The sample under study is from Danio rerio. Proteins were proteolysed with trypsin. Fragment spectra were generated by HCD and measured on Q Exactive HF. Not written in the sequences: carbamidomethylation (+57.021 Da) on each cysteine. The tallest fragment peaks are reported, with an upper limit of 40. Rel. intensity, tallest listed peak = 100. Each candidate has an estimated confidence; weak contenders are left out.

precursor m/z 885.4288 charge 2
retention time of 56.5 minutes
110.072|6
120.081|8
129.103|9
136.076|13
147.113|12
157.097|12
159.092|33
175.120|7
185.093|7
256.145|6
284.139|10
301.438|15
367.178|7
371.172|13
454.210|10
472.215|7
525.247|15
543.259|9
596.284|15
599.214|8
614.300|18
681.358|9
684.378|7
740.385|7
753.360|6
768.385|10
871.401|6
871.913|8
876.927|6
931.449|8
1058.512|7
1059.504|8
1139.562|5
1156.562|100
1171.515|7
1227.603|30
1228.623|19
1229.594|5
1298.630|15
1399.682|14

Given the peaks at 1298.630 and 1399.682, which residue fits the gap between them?
The residue matching the gap of 101.052 is threonine (T), residue mass 101.048.

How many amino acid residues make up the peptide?
17 residues.

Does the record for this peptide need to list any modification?
Negative.

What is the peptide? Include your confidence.
#1 SPWTAAPQYSGSFSGVK (0.99)

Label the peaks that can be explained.
- 120.081: immonium F
- 129.103: y1-H2O
- 136.076: immonium Y
- 147.113: y1
- 157.097: a2
- 159.092: immonium W
- 185.093: b2
- 256.145: int(PW-CO)
- 284.139: int(PW)
- 371.172: b3
- 454.210: b4-H2O
- 472.215: b4
- 525.247: b5-H2O
- 543.259: b5
- 596.284: b6-H2O
- 614.300: b6
- 681.358: y7
- 768.385: y8
- 876.927: prec-NH3²⁺
- 931.449: y9
- 1059.504: y10
- 1156.562: y11
- 1227.603: y12
- 1298.630: y13
- 1399.682: y14

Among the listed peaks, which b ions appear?
b2, b3, b4, b5 and b6.

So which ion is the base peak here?
m/z 1156.562 is due to y11, that is, the last 11 residues (PQYSGSFSGVK), charge 1+.

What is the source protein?
N-acetylglucosamine-6-sulfatase (gnsb, A0A0R4IMG2), residues 221 to 237.